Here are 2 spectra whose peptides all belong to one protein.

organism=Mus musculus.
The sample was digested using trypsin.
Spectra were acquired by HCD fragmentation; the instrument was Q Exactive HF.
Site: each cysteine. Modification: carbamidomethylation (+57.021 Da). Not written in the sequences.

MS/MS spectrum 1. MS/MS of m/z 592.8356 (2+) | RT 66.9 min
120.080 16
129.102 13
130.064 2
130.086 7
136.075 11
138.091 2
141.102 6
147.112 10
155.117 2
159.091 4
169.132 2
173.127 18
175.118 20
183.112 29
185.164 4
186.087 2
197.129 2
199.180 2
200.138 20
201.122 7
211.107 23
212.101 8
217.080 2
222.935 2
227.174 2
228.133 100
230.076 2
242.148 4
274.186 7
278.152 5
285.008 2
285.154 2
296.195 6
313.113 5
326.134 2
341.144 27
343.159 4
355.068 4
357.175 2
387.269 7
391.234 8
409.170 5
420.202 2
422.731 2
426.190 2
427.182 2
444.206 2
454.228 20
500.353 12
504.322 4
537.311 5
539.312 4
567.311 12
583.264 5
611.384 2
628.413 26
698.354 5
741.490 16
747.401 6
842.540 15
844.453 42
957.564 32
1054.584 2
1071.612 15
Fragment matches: y(1)-H2O+ 129.10 | y(1)-NH3+ 130.09 | y(1)+ 147.11 | a(2)+ 200.14 | b(2)-NH3+ 211.11 | b(2)+ 228.13 | y(2)+ 278.15 | int. PNE 341.14 | int. NEI 357.18 | y(3)+ 391.23 | y(7)++ 422.73 | int. IPNE 454.23 | y(4)+ 504.32 | int. PNEIL 567.31 | int. PNEILM 698.35 | y(6)+ 747.40 | y(7)+ 844.45
Best match: INIPNEILMK
Reliability: almost certain
Another precursor seems to contribute: LNDTIQLLVR (2+), giving y(1)+ 175.12 | y(2)+ 274.19 | b(3)+ 343.16 | y(3)+ 387.27 | b(4)+ 444.21 | y(4)+ 500.35 | y(5)+ 628.41 | y(6)+ 741.49 | y(7)+ 842.54 | y(8)+ 957.56 | y(9)+ 1071.61

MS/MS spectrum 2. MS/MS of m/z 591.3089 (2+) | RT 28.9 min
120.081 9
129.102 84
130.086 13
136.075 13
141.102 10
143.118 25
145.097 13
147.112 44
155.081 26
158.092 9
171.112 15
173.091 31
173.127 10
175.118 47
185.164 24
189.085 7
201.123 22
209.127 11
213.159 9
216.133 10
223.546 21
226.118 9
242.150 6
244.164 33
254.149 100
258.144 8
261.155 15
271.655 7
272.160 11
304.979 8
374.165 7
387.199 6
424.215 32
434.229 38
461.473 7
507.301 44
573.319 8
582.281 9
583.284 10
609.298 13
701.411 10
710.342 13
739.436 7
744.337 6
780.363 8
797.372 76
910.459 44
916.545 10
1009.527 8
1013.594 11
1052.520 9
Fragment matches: y(1)-H2O+ 129.10 | y(1)-NH3+ 130.09 | imm Y 136.08 | a(2)+ 145.10 | y(1)+ 147.11 | b(2)-H2O+ 155.08 | b(2)+ 173.09 | int. TV-CO 173.13 | int. VL-CO 185.16 | int. ST 189.09 | int. TV 201.12 | int. VL 213.16 | a(3)+ 244.16 | b(3)-H2O+ 254.15 | y(2)+ 261.16 | b(3)+ 272.16 | int. STGQ 374.17 | y(3)+ 424.22 | b(6)+ 573.32 | y(5)+ 609.30 | y(6)+ 710.34 | y(7)+ 797.37 | y(8)+ 910.46 | y(9)+ 1009.53
Best match: ATVLSTGQYNK
Reliability: almost certain

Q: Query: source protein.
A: Zinc finger protein 518A (Znf518a, B2RRF6).

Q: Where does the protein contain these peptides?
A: INIPNEILMK (57-66), ATVLSTGQYNK (392-402).

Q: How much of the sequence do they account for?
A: Coverage by residue: 21 of 1478 (1%).